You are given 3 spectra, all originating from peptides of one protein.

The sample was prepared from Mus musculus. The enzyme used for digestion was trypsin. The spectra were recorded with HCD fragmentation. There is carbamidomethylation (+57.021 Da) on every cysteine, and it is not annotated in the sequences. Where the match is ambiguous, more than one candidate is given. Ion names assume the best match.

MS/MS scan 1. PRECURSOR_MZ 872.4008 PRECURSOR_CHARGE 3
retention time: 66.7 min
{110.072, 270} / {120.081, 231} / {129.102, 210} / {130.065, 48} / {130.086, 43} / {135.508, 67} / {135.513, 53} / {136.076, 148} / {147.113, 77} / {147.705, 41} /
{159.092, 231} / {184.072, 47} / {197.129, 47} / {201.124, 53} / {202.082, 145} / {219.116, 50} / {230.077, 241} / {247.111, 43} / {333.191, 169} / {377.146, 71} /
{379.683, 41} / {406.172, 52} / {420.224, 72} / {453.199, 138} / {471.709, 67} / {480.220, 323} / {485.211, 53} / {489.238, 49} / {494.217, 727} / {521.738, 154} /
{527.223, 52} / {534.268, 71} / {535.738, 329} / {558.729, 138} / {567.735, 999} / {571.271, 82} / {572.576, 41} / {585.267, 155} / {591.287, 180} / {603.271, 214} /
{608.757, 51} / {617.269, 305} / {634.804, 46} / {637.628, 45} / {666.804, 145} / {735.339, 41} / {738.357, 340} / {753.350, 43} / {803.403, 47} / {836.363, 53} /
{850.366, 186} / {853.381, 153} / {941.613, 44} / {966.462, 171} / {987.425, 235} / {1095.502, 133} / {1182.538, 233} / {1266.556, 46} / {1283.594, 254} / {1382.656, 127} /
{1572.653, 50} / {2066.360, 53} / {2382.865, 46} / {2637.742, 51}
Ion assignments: 147.11 (y1), 333.19 (y2), 420.22 (y3), 534.27 (y4), 591.29 (y5), 738.36 (y6), 853.38 (y7), 966.46 (y8), 1095.50 (y9), 1182.54 (y10), 1283.59 (y11), 1382.66 (y12), 230.08 (b2), 377.15 (b3), 735.34 (b6), 850.37 (b7), 987.43 (b8), 494.22 (b8++), 567.74 (b9++), 617.27 (b10++), 666.80 (b11++), 129.10 (y1-H2O), 130.09 (y1-NH3), 836.36 (y7-NH3), 1266.56 (y11-NH3), 485.21 (b8-H2O++), 558.73 (b9-H2O++), 608.76 (b10-NH3++), 202.08 (a2), 201.12 (int VT), 219.12 (int M(+15.99)V-CO), 247.11 (int M(+15.99)V), 406.17 (int FGNS), 110.07 (Imm-H), 120.08 (Imm-F), 159.09 (Imm-W)
Top candidate: NDFTTRDHM(+15.99)VVTSELDFGNSWK
Conf.: 99%
Close rivals: none

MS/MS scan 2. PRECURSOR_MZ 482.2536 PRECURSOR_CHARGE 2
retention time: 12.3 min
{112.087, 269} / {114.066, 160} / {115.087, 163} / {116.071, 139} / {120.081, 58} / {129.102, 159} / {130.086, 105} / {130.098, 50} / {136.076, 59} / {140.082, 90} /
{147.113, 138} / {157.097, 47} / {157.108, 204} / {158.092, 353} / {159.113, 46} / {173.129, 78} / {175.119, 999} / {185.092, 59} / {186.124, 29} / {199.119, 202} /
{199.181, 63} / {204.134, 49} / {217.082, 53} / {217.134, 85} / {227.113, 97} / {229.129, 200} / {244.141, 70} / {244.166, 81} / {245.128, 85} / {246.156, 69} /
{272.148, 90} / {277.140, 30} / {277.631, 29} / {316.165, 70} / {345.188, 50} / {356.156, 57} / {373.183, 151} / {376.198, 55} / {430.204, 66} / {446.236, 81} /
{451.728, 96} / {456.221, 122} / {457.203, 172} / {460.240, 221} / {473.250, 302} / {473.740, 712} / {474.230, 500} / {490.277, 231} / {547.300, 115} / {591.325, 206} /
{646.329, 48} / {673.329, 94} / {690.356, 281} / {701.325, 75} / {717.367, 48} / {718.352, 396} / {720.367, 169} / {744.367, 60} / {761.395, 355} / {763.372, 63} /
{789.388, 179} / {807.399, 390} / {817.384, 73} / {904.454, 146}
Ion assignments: 175.12 (y1), 246.16 (y2), 490.28 (y4), 591.33 (y5), 720.37 (y6), 807.40 (y7), 244.14 (b2), 373.18 (b3), 474.23 (b4), 718.35 (b6), 789.39 (b7), 157.11 (y1-H2O), 158.09 (y1-NH3), 229.13 (y2-NH3), 376.20 (y3-NH3), 227.11 (b2-NH3), 356.16 (b3-NH3), 456.22 (b4-H2O), 457.20 (b4-NH3), 277.14 (b5-H2O++), 277.63 (b5-NH3++), 701.33 (b6-NH3), 345.19 (a3), 446.24 (a4), 690.36 (a6), 761.40 (a7), 473.25 (parent-H2O++), 473.74 (parent-NH3++), 217.08 (int SE), 217.13 (int PF-CO), 245.13 (int PF), 316.17 (int PFA), 112.09 (Imm-R-NH3), 120.08 (Imm-F)
Top candidate: RSETPFAR
Conf.: 99%
Close rivals: none

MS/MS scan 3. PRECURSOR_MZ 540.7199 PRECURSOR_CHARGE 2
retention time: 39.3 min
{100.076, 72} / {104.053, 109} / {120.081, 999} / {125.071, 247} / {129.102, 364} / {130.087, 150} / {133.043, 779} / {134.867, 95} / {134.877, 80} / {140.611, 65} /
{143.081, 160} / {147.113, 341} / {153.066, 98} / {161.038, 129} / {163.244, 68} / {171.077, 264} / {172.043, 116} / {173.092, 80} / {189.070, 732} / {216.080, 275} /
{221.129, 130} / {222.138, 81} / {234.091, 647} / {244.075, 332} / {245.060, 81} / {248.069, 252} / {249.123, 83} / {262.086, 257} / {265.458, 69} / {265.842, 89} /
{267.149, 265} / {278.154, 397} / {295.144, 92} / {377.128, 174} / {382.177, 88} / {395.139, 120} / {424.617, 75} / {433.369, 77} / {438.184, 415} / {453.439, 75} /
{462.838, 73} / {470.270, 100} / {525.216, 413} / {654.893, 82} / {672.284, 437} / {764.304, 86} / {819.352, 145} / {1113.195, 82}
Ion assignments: 147.11 (y1), 278.15 (y2), 438.18 (y3), 525.22 (y4), 672.28 (y5), 819.35 (y6), 262.09 (b2), 129.10 (y1-H2O), 130.09 (y1-NH3), 244.08 (b2-H2O), 133.04 (a1), 234.09 (a2), 221.13 (int TF-CO), 248.07 (int SC), 249.12 (int TF), 267.15 (int FF-CO), 295.14 (int FF), 377.13 (int FSC-H2O), 382.18 (int FFS), 395.14 (int FSC), 104.05 (Imm-M), 120.08 (Imm-F)
Top candidate: CTFFSCMK
Conf.: 99%
Close rivals: none

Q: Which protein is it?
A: Mucin-2 (Muc2, Q80Z19).